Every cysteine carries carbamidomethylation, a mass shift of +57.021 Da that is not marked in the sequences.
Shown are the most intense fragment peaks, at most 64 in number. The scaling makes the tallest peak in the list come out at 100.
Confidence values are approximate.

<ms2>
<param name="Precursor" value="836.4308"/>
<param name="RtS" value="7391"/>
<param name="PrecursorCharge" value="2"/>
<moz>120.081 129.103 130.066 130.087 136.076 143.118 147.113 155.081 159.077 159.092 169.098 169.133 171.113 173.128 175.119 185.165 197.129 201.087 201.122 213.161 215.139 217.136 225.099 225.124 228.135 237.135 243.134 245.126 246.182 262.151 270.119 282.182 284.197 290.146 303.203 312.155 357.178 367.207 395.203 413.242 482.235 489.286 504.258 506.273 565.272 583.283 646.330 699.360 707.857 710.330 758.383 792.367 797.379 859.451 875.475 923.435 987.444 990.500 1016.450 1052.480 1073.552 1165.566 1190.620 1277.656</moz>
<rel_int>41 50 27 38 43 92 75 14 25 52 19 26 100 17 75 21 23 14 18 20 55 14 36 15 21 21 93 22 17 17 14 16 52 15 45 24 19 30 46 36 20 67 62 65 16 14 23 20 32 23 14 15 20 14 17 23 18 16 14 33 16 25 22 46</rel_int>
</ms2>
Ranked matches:
1. SAVHSTVDWSIWGVK [near certain, 99%]
Formula: C77H114N20O22
Theoretical neutral mass: 1670.8417 Da
Share of listed intensity explained: 35%
Cleavages seen: 11 of 14
Protein match: Mitochondrial import receptor subunit TOM22 homolog (tomm-22, O17287)
Location: 37-51
Species: Caenorhabditis elegans
Peaks accounted for:
147.113	y1
246.182	y2
303.203	y3
489.286	y4
875.475	y7
990.500	y8
1190.620	y10
1277.656	y11
707.857	y12^2+
159.077	b2
395.203	b4
482.235	b5
583.283	b6
797.379	b8
129.103	y1-18
130.087	y1-17
565.272	b6-18
1052.480	b10-18
1165.566	b11-18
367.207	a4
159.092	W immonium

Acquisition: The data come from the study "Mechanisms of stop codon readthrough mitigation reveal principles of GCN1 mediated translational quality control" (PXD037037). Species in the dataset: Caenorhabditis elegans and Homo sapiens. The digestion used trypsin. Acquired on Q Exactive HF with HCD.